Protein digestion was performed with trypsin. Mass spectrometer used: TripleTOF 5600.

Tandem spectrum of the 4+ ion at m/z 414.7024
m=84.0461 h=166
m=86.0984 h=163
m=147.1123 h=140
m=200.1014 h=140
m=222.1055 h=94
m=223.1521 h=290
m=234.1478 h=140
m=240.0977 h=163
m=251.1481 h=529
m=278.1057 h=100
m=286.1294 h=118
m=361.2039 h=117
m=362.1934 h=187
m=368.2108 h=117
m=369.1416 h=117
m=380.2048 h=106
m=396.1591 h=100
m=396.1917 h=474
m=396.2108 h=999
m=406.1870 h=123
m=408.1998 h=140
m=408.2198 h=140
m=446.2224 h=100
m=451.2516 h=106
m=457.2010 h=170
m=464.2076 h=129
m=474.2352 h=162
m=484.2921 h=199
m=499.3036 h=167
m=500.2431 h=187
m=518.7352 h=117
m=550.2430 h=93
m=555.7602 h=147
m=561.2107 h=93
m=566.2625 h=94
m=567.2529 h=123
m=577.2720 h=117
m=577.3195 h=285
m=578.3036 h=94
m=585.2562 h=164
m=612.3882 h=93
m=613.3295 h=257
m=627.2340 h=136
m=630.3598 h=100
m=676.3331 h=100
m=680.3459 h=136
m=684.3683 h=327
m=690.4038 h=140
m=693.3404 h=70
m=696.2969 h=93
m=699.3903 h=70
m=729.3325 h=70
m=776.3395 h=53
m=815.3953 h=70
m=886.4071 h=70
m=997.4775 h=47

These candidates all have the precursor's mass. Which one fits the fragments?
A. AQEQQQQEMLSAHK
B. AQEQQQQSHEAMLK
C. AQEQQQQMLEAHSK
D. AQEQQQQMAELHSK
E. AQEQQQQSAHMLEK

Answer: D, AQEQQQQMAELHSK.

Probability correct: 99%
Ion assignments:
  147.1123 y1
  234.1478 y2
  484.2921 y4
  613.3295 y5
  684.3683 y6
  815.3953 y7
  408.1998 y7++
  200.1014 b2
  457.2010 b4
  585.2562 b5
  567.2529 b5-H2O
  696.2969 b6-NH3
  86.0984 imm L/I